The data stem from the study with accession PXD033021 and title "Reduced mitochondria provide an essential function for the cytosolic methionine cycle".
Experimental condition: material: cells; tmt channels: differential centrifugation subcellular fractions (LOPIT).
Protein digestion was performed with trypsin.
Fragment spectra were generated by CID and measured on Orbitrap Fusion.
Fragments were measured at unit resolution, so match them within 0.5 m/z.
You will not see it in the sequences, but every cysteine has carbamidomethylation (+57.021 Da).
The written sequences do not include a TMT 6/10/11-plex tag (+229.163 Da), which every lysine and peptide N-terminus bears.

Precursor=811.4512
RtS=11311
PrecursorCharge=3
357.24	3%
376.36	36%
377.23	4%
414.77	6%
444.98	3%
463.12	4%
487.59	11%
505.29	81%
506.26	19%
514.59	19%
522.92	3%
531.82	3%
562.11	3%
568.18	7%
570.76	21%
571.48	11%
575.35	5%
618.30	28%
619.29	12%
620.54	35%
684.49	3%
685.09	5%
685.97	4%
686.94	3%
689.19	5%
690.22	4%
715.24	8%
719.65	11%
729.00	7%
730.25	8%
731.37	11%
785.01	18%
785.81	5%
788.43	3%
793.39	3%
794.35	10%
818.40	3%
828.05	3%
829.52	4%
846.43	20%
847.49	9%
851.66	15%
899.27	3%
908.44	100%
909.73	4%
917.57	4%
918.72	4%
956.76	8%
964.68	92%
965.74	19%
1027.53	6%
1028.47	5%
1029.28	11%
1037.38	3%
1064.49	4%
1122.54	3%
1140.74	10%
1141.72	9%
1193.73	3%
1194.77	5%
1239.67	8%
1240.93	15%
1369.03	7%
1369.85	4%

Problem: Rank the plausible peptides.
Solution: DDAALLQALVESMDLIEK
Est. probability: 0.99
Next best: none

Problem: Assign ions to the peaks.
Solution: y_1 (376.36) | y_1 M+1 (377.23) | y_2 (505.29) | y_2 M+1 (506.26) | b_9²⁺ (570.76) | y_3 (618.30) | y_3 M+1 (619.29) | b_10²⁺ (620.54) | b_5 (715.24) | b_12-H2O²⁺ (719.65) | y_4 (731.37) | b_13-H2O²⁺ (785.01) | y_5-NH3 (829.52) | y_5 (846.43) | y_5 M+1 (847.49) | b_14²⁺ (851.66) | b_15²⁺ (908.44) | b_16²⁺ (964.68) | b_8 (1027.53) | b_17²⁺ (1029.28) | y_7 (1064.49) | b_9 (1140.74) | y_8 (1193.73) | b_10 (1239.67)

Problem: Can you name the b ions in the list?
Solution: b5, b8, b9, b10, b14, b15, b16 and b17.

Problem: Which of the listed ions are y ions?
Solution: y1, y2, y3, y4, y5, y7 and y8.